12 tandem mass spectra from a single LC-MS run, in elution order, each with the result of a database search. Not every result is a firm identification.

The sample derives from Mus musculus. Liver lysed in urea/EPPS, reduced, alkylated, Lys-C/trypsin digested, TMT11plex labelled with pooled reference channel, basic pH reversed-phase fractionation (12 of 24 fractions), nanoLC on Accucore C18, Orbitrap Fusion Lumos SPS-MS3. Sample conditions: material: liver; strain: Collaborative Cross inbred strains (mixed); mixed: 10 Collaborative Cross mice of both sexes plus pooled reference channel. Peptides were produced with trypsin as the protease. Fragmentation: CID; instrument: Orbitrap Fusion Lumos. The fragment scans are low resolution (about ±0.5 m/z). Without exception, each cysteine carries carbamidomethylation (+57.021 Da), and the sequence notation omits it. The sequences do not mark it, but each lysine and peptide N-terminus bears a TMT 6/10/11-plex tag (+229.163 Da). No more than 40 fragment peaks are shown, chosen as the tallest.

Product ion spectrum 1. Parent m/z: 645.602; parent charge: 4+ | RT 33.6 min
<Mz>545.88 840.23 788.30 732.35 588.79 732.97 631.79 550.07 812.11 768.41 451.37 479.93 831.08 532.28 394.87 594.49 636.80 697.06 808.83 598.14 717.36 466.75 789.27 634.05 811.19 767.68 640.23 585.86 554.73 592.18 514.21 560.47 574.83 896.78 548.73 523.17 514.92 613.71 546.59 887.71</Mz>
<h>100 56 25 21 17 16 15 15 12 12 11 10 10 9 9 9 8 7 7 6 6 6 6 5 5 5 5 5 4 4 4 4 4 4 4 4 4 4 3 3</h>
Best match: not identified

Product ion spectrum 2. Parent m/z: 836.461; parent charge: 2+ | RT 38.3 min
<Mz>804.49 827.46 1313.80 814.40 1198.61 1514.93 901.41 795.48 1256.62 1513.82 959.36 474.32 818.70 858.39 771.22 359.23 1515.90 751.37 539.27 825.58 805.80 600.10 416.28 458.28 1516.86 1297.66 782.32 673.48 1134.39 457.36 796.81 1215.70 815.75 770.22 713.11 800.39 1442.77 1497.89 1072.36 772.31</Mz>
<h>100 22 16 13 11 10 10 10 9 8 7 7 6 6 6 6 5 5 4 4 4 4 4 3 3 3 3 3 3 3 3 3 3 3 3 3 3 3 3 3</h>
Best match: EGPSLTSPAQ(+0.98)VLSR (90%)
Annotated peaks: {"474.32": "y4", "771.22": "y7 +PAQ(+0.98)", "858.39": "y8 +S", "959.36": "y9 +T", "1072.36": "y10 +L", "1256.62": "y12 +PS", "1313.80": "y13 +G", "359.23": "b1 +E", "416.28": "b2 +G", "600.10": "b4 +PS", "814.40": "b6 +LT", "901.41": "b7 +S", "1198.61": "b10 +PAQ(+0.98)", "1297.66": "b11 +V", "1497.89": "b13 +LS", "457.36": "y4-NH3", "827.46": "precursor-H2O++", "772.31": "y7 isotope"}

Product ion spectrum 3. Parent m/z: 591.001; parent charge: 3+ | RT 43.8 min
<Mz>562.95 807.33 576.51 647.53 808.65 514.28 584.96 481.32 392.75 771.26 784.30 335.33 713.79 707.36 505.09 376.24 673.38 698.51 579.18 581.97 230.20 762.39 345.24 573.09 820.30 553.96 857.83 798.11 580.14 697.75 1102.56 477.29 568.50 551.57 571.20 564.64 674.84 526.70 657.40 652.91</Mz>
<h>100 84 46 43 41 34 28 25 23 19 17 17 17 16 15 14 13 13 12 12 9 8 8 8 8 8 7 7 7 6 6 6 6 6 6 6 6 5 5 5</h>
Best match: DILVTSEDGITK + a sodium ion in place of a proton (+21.982 Da) (site open) (90%)
Annotated peaks: {"376.24": "y1 +K", "477.29": "y2 +T", "647.53": "y4 +GI", "784.30": "y5 +D(+21.98)", "392.75": "y5++", "551.57": "y8++ +TSE", "657.40": "y10++ +LV", "713.79": "y11++ +I", "345.24": "b1 +D", "571.20": "b3 +IL", "771.26": "b5 +VT", "562.95": "b8++ +SED(+21.98)", "698.51": "b11++ +GIT", "553.96": "b8-H2O++", "584.96": "precursor-H2O+++"}

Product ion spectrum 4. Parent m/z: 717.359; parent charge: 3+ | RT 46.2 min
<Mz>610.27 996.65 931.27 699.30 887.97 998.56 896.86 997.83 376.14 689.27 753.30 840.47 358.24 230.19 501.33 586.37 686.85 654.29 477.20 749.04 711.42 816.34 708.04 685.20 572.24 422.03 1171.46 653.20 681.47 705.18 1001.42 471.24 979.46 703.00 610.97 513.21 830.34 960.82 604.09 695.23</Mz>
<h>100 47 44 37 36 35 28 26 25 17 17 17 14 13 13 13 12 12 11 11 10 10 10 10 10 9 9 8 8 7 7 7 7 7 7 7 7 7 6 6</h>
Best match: QLGCQDAFPEVYDK with a sodium ion in place of a proton (+21.982 Da); the site is not settled (90%)
Annotated peaks: {"376.14": "y1 +K", "654.29": "y3 +YD", "753.30": "y4 +V", "1001.42": "y6 +PE(+21.98)", "501.33": "y6++", "610.27": "y8++ +AF", "840.47": "y12++", "896.86": "y13++ +L", "471.24": "b2 +QL", "816.34": "b5 +GCQ", "931.27": "b6 +D", "699.30": "b10++", "749.04": "b11++ +V", "830.34": "b12++ +Y", "887.97": "b13++ +D", "358.24": "b1 or y1-H2O", "711.42": "precursor-H2O+++"}

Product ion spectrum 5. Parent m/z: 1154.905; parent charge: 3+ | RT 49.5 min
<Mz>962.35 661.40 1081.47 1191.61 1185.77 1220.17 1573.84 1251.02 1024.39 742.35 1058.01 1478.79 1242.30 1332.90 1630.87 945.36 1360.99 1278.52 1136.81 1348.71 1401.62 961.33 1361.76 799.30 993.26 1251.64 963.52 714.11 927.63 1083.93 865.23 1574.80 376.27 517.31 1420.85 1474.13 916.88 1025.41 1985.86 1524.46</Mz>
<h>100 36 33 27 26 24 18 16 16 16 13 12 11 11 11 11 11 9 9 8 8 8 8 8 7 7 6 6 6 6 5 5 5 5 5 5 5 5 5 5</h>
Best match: GETGPAGPQGPP(+15.99)GPQGPSGLSIQGMPGM(+15.99)P(+15.99)GDK (35%)
Annotated peaks: {"376.27": "y1 +K", "661.40": "y4 +P(+15.99)GD", "865.23": "y6 +GM(+15.99)", "962.35": "y7 +P", "1278.52": "y10 +QGM", "1478.79": "y12 +SI", "916.88": "y16++", "1058.01": "y19++ +PQG", "1191.61": "y22++ +PP(+15.99)G", "1220.17": "y23++ +G", "1332.90": "y25++ +PQ", "1360.99": "y26++ +G", "1474.13": "y29++ +GPA", "1524.46": "y30++ +T", "517.31": "b3 +GET", "742.35": "b6 +GPA", "799.30": "b7 +G", "1024.39": "b9 +PQ", "1081.47": "b10 +G", "1348.71": "b13 +PP(+15.99)G", "1573.84": "b15 +PQ", "993.26": "b20++", "1185.77": "b24++", "1251.02": "b25++ +M", "1401.62": "b28++ +PGM(+15.99)", "927.63": "b19-H2O++", "1083.93": "b22-H2O++", "1242.30": "b25-H2O++", "945.36": "y17++ or y7-NH3", "1630.87": "b16 or y14-H2O", "963.52": "y7 isotope", "1025.41": "b9 isotope"}

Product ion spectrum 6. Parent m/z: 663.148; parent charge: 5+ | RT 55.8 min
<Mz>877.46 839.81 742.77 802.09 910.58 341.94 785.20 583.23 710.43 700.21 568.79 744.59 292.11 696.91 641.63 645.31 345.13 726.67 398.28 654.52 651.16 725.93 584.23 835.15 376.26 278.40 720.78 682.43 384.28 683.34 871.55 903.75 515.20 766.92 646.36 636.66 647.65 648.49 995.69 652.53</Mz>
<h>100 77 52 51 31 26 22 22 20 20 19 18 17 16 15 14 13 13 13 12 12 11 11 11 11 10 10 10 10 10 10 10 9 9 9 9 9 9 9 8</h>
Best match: DTHVIINLWALHHDKNEWDQPDR picked at isotope +1 (85%); else DTHVIINLWALHHDKN(+0.98)EWDQPDR (10%)
Deamidation and a 13C precursor both add about 1 Da.
Annotated peaks for the first candidate: {"515.20": "y4", "835.15": "y11++", "903.75": "y12++ +H", "995.69": "y14++ +AL", "802.09": "y17+++ +NLW", "839.81": "y18+++ +I", "877.46": "y19+++ +I", "910.58": "y20+++ +V", "345.13": "b1 +D", "583.23": "b3 +TH", "292.11": "b3++", "682.43": "b4 +V", "341.94": "b4++", "398.28": "b5++ +I", "696.91": "b10++", "744.59": "b11-H2O++", "584.23": "b3 isotope"}

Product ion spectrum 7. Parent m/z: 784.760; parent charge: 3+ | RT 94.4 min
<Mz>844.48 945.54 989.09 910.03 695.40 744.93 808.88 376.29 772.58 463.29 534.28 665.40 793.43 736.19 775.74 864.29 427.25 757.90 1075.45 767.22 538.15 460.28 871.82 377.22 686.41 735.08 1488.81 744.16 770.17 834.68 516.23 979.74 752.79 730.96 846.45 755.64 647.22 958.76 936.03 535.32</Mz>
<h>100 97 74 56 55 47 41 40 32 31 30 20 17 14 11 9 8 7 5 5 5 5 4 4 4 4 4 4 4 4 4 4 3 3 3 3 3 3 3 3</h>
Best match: IVFDSANVDQAVAGAMASK (90%)
Annotated peaks: {"376.29": "y1 +K", "463.29": "y2 +S", "534.28": "y3 +A", "665.40": "y4 +M", "793.43": "y6 +GA", "864.29": "y7 +A", "1075.45": "b8", "695.40": "b11++ +DQA", "1488.81": "b12 +V", "744.93": "b12++", "808.88": "b14++ +AG", "844.48": "b15++ +A", "910.03": "b16++ +M", "945.54": "b17++ +A", "989.09": "b18++ +S", "516.23": "y3-H2O", "647.22": "y4-H2O", "846.45": "y7-H2O", "772.58": "y14-H2O++", "736.19": "y5 or b12-H2O++", "377.22": "y1 isotope", "535.32": "y3 isotope"}

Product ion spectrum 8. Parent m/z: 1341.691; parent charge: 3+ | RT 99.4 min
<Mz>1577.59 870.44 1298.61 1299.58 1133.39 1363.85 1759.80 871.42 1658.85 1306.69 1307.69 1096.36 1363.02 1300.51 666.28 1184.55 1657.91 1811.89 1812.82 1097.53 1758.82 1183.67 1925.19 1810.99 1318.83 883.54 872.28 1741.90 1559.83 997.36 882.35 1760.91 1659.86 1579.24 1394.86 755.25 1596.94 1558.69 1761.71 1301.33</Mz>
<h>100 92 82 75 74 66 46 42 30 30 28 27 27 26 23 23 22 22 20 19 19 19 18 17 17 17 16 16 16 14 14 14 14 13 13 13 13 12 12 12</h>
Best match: GIQNIDPESDPYVTPGSVLGGTTTSPIVDTDHQLLR picked at isotope +1 (80%); else GIQNIDPESDPYVTPGSVLGGTTTSPIVDTDHQ(+0.98)LLR (10%)
Deamidation and a 13C precursor both add about 1 Da.
Annotated peaks for the first candidate: {"666.28": "y5", "882.35": "y7 +TD", "997.36": "y8 +D", "1306.69": "y11 +PIV", "1810.99": "y17", "1363.02": "y26++", "755.25": "b5", "870.44": "b6 +D", "1183.67": "b9 +PES", "1298.61": "b10 +D", "1558.69": "b12 +PY", "1657.91": "b13 +V", "1758.82": "b14 +T", "1741.90": "b14-NH3", "1096.36": "y9 or b8", "1811.89": "y34++ or b33++", "871.42": "b6 isotope", "1299.58": "b10 isotope", "1307.69": "y11 isotope"}

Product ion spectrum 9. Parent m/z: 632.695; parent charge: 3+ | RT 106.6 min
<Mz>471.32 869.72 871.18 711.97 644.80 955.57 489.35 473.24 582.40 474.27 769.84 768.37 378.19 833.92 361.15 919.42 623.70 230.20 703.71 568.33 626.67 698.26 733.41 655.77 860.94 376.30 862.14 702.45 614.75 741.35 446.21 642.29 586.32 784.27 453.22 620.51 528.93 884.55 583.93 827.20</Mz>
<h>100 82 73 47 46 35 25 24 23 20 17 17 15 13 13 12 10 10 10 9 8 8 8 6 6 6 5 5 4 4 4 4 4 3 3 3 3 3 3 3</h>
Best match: MIPAVVDGEFLPK + a sodium ion in place of a proton (+21.982 Da) (site open) (90%)
Annotated peaks: {"376.30": "y1 +K", "473.24": "y2 +P", "586.32": "y3 +L", "733.41": "y4 +F", "884.55": "y5 +E(+21.98)", "471.32": "y6++ +G", "528.93": "y7++ +D", "711.97": "y11++", "768.37": "y12++ +I", "361.15": "b1 +M", "642.29": "b4 +IPA", "741.35": "b5 +V", "955.57": "b7 +VD", "582.40": "b9++ +GE(+21.98)", "655.77": "b10++ +F", "568.33": "y3-H2O", "446.21": "a2", "626.67": "precursor-H2O+++"}

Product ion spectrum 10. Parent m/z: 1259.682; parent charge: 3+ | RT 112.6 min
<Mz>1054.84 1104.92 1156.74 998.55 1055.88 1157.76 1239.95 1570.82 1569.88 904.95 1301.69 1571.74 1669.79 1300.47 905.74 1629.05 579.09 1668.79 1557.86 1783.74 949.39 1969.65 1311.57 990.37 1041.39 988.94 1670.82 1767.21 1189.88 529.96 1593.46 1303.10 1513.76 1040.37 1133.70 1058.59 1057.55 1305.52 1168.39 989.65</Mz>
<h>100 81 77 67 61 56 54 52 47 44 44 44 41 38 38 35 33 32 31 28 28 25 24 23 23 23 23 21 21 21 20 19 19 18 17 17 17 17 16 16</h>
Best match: AALSAGKVPPETIDSVIVGNVMQSSSDAAYLAR picked at isotope +1 (25%); else AALSAGKVPPETIDSVIVGN(+0.98)VMQSSSDAAYLAR (15%)
Deamidation and a 13C precursor both add about 1 Da.
Annotated peaks for the first candidate: {"1040.37": "y10", "1168.39": "y11 +Q", "1569.88": "y15", "1668.79": "y16 +V", "1057.55": "b7", "1156.74": "b8 +V", "579.09": "b8++", "904.95": "b14++", "998.55": "b16++ +SV", "1054.84": "b17++ +I", "1189.88": "b20++ +VGN", "988.94": "b16-H2O++", "1157.76": "b8 isotope", "1570.82": "y15 isotope", "1669.79": "y16 isotope"}

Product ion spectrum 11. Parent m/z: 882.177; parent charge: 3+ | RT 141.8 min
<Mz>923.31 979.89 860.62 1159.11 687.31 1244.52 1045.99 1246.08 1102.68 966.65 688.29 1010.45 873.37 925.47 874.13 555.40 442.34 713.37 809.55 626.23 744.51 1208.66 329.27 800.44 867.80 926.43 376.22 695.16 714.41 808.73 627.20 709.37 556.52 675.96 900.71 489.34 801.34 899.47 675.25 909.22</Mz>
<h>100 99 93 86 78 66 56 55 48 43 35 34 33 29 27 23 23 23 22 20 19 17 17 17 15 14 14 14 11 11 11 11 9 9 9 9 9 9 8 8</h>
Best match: VLLASPDLQEAVEEVLPTLK plus a sodium ion in place of a proton (+21.982 Da), site not determined (90%)
Annotated peaks: {"376.22": "y1 +K", "489.34": "y2 +L", "687.31": "y4 +PT", "800.44": "y5 +L", "899.47": "y6 +V", "860.62": "y13++", "966.65": "y15++ +PD", "1010.45": "y16++ +S", "1045.99": "y17++ +A", "1159.11": "y19++ +LL", "329.27": "b1 +V", "442.34": "b2 +L", "555.40": "b3 +L", "626.23": "b4 +A", "713.37": "b5 +S", "925.47": "b7 +PD", "808.73": "b13++", "873.37": "b14++ +E", "923.31": "b15++ +V", "979.89": "b16++ +L", "556.52": "b3 isotope", "627.20": "b4 isotope", "688.29": "y4 isotope", "714.41": "b5 isotope", "801.34": "y5 isotope", "926.43": "b7 isotope"}

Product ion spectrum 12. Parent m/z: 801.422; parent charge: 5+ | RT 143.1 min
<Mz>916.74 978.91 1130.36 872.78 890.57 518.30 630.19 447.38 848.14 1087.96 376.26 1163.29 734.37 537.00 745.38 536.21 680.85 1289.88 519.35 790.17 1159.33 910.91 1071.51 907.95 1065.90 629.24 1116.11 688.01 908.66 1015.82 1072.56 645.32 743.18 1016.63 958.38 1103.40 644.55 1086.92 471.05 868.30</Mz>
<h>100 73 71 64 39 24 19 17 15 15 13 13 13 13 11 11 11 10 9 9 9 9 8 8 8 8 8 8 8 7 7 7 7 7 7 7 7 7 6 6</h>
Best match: LAETVSQLWPALQELAHCGNLSCLSDLQVAAK with a sodium ion in place of a proton (+21.982 Da); the site is not settled (40%)
Annotated peaks: {"376.26": "y1 +K", "447.38": "y2 +A", "518.30": "y3 +A", "745.38": "y5 +QV", "1289.88": "y21++", "1015.82": "y25+++", "644.55": "b4", "743.18": "b5 +V", "958.38": "b7 +SQ", "1071.51": "b8 +L", "1130.36": "b18-H2O++", "519.35": "y3 isotope"}